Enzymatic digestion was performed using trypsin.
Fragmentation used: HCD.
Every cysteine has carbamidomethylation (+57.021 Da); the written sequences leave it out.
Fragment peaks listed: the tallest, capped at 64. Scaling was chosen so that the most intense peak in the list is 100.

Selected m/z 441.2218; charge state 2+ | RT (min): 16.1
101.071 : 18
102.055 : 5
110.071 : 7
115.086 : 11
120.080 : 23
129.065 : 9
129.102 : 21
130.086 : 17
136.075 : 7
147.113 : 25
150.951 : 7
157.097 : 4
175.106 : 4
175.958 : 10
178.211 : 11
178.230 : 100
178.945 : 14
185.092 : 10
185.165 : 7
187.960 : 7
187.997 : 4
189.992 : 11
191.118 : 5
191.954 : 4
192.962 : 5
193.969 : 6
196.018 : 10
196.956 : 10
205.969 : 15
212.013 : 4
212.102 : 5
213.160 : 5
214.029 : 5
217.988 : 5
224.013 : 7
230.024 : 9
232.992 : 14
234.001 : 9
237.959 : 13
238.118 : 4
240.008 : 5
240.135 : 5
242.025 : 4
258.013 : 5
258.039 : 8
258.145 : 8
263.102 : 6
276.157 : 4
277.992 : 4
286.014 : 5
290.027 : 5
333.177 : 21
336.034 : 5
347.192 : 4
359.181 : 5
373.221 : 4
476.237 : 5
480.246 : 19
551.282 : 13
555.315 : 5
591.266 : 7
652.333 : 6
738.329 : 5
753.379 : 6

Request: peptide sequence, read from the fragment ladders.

The neutral mass of the precursor (m/z 441.2218, 2+) is 880.429 Da.

y series, reading in from the C-terminus, initial value water plus a proton (19.018):
y1 147.113: +128.095 = K
y2 276.157: +129.044 = E
y3 333.177: +57.020 = G
y4 480.246: +147.069 = F
y5 551.282: +71.036 = A
y6 652.333: +101.051 = T
y7 753.379: +101.046 = T
What is left from the last y ion to MH+: 128.06 = a gap that fits Q, or A + G (order open)

Together the steps give <128.06>TTAFGEK, with each open stretch written as its mass.

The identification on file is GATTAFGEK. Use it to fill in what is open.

- GA: calculated 128.059, observed 128.06
Peptide mass: 880.429 Da (calculated).

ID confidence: 0.99
Fragment assignments: 147.113 y1 | 276.157 y2 | 333.177 y3 | 480.246 y4 | 551.282 y5 | 652.333 y6 | 753.379 y7 | 129.065 b2 | 129.102 y1-H2O | 130.086 y1-NH3 | 258.145 y2-H2O | 212.102 b3-H2O | 101.071 a2 | 102.055 immonium E | 120.080 immonium F